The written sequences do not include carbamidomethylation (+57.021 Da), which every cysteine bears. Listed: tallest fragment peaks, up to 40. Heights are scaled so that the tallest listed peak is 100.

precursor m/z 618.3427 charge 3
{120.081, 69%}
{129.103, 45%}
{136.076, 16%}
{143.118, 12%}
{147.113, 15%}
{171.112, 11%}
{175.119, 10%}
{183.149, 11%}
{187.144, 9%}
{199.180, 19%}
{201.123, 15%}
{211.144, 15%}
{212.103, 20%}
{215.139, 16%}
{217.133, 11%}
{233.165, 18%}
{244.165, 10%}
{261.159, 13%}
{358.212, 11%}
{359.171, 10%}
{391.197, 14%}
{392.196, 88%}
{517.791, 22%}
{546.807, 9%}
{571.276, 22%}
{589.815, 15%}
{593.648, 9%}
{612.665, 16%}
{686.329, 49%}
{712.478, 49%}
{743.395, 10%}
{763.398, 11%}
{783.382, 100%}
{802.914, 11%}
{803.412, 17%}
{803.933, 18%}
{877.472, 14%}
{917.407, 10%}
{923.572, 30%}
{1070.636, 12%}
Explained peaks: y1 (147.113) | y6 (686.329) | y7 (783.382) | y7²⁺ (392.196) | y10²⁺ (571.276) | b2 (261.159) | b6 (712.478) | b8 (923.572) | b9 (1070.636) | y1-H2O (129.103) | a2 (233.165) | parent-NH3³⁺ (612.665) | internal PI-CO (183.149) | internal PI (211.144) | internal PN (212.103) | internal PNF (359.171) | imm(F) (120.081)
Possible peptides:
* FLKPIIPNFPPQCPGK [0.90]
PTMs: only the fixed ones | Molecular formula: C89H137N21O20S | Precursor mass error: -0.4 ppm | Explained intensity: 66%

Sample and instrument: Sample details: run type: standard. Precursor fragmentation: HCD. Origin: chemical peptide synthesis.